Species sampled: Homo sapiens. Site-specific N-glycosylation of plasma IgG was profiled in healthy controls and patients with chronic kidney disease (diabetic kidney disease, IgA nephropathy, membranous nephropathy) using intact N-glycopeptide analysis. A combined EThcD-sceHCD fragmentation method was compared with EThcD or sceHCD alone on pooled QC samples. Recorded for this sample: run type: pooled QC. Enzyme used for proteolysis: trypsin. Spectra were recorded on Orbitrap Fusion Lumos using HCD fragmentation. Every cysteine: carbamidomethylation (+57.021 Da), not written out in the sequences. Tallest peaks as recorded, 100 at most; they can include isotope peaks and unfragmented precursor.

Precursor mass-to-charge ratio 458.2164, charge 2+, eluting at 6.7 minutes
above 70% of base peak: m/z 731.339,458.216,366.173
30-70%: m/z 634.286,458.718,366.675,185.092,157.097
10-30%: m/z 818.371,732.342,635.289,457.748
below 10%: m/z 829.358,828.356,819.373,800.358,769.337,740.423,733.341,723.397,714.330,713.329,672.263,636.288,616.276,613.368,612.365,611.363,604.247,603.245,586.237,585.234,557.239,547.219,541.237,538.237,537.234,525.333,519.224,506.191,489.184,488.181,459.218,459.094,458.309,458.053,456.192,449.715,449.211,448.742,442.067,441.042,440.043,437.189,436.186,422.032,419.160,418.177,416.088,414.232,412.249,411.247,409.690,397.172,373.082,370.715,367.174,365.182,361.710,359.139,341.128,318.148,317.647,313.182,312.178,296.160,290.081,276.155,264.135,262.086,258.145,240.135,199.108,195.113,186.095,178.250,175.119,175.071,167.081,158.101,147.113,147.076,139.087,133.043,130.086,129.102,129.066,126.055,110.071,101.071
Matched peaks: 129.102 is y1-H2O | 130.086 is y1-NH3 | 133.043 is imm(C(cam)) | 147.113 is y1 | 157.097 is a2 | 158.101 is a2 M+1 | 167.081 is b2-H2O | 185.092 is b2 | 186.095 is b2 M+1 | 195.113 is internal PP | 199.108 is internal PT | 258.145 is y2-H2O | 262.086 is internal TC | 264.135 is b3-H2O | 276.155 is y2 | 290.081 is internal CE | 296.160 is internal PPT | 317.647 is y5(2+) | 318.148 is y5(2+) M+1 | 341.128 is internal PTC-H2O | 359.139 is internal PTC | 366.173 is y6(2+) | 366.675 is y6(2+) M+1 | 367.174 is y6(2+) M+2 | 409.690 is y7(2+) | 418.177 is y3-H2O | 419.160 is y3-NH3 | 436.186 is y3 | 437.189 is y3 M+1 | 449.211 is parent-H2O(2+) | 456.192 is internal PPTC | 458.216 is parent(2+) | 458.718 is parent(2+) M+1 | 459.218 is parent(2+) M+2 | 488.181 is internal PTCE | 489.184 is internal PTCE M+1 | 519.224 is y4-H2O | 537.234 is y4 | 538.237 is y4 M+1 | 585.234 is internal PPTCE | 586.237 is internal PPTCE M+1 | 616.276 is y5-H2O | 634.286 is y5 | 635.289 is y5 M+1 | 636.288 is y5 M+2 | 713.329 is y6-H2O | 714.330 is y6-H2O M+1 | 731.339 is y6 | 732.342 is y6 M+1 | 733.341 is y6 M+2 | 800.358 is y7-H2O | 818.371 is y7 | 819.373 is y7 M+1
Sequence: PSPPTCEK
P(correct): 0.99
Monoisotopic mass: 914.4168 Da
Error: +1.6 ppm
Intensity explained: 85%
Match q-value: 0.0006
From protein: C4b-binding protein alpha chain (C4BPA, P04003)
Organism: Homo sapiens